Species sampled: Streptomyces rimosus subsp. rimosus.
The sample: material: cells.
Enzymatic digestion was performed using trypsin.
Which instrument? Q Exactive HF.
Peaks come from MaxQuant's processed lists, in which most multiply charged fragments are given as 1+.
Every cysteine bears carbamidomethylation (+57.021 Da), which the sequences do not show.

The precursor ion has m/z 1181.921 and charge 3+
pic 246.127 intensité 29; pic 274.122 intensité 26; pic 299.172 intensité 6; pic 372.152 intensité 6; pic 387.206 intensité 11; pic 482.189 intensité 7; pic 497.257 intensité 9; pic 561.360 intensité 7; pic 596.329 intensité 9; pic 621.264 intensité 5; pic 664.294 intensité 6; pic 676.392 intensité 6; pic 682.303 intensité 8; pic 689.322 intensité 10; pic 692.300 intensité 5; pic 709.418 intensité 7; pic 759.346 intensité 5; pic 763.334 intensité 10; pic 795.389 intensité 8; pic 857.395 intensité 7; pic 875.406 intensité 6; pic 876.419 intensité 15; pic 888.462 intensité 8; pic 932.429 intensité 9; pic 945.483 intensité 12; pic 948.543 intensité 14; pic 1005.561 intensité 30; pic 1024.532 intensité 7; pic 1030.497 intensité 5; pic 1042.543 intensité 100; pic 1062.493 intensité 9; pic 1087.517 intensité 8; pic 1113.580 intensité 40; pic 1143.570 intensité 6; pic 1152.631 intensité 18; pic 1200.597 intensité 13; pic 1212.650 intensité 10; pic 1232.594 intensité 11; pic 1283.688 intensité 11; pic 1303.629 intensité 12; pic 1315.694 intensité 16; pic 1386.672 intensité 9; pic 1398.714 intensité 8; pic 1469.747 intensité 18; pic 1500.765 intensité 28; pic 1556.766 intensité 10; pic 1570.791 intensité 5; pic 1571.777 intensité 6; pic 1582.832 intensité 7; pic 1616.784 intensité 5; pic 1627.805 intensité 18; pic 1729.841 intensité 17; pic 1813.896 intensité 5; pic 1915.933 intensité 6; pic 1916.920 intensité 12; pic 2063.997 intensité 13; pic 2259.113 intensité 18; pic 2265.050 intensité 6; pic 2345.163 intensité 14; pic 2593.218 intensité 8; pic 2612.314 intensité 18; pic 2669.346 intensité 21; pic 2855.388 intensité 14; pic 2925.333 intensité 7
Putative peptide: GLQQDFWGPGLPADEHAAAIADAVAPGPDDTVLTK [90%]
Chemical formula: C158H239N41O52
Protein's organism: Streptomyces rimosus
Residues the ladder does not order: G1-Q3, Q4-F6, P9-L11, P12-A19, P28-D29, T31-K35
Annotation:
mz,ion
1042.543,y10
1113.580,y11
2669.346,y28
2612.314,y27
1469.747,y15
2345.163,y24
945.483,y9
1283.688,y13
387.206,y7-H2O²⁺
1212.650,y12
689.322,b6
932.429,b8
1398.714,y14
888.462,y8
1582.832,y16
561.360,y5
857.395,b7-H2O
482.189,internal-PGPDD
1024.532,y10-H2O
299.172,b3
875.406,b7
676.392,y6
372.152,internal-QQD
621.264,internal-PADEHA